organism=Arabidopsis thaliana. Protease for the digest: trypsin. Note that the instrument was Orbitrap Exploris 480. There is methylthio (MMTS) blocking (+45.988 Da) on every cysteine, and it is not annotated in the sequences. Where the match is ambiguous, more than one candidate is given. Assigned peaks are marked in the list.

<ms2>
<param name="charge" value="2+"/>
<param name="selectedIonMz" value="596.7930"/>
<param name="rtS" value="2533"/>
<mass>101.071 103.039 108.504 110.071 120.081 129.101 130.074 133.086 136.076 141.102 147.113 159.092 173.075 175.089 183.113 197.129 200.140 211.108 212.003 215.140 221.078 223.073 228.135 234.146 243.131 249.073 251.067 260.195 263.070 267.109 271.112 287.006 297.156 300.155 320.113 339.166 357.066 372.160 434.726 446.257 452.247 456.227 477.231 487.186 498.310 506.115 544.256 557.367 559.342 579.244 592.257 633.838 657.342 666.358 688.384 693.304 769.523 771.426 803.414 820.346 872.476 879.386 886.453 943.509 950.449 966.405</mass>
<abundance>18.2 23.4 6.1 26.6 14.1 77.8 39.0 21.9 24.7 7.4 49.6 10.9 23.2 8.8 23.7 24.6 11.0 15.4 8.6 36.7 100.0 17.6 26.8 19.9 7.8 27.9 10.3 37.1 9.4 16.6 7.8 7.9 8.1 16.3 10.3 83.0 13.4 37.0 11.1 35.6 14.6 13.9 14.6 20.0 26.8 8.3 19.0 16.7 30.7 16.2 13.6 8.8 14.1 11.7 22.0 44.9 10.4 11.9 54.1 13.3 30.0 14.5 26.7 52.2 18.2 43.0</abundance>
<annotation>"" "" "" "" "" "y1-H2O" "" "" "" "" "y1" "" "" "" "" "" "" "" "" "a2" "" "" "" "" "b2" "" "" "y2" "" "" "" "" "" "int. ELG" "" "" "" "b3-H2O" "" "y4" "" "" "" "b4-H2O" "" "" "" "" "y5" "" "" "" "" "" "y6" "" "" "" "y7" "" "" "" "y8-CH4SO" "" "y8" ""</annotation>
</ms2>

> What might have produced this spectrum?
ELM[Oxidation]DELGELK, 99%

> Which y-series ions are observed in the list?
y1, y2, y4, y5, y6, y7 and y8.